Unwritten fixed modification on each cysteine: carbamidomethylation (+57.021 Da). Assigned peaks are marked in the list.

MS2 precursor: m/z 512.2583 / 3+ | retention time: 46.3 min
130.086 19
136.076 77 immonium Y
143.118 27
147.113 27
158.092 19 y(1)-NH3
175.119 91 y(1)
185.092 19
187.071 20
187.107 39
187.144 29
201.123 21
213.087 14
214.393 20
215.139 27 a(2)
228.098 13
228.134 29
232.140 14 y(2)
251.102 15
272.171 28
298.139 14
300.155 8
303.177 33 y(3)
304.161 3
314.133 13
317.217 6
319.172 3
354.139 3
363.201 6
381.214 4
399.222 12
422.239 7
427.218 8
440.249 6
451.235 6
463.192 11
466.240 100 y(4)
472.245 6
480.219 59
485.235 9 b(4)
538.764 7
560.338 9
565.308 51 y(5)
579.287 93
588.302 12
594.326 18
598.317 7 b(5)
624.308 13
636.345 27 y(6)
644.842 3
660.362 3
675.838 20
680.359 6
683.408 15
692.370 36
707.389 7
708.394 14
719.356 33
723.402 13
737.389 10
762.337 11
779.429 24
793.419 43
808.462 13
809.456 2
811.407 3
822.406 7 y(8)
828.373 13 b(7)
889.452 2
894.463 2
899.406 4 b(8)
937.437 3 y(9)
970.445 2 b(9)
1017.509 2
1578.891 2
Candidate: IEQNLDDAAVYAGR
Confidence: 99%
Modified residues: none
Monoisotopic mass: 1533.7423 Da
Matched intensity: 35%
Backbone bonds with an ion: 10 of 13
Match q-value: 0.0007

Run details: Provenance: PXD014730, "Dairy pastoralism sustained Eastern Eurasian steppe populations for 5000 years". The sample: organism: Homo sapiens (ancient); material: dental calculus; extract: demineralized, SP3 protein extraction. The peptides result from digestion with trypsin. Mass spectrometer: Q Exactive.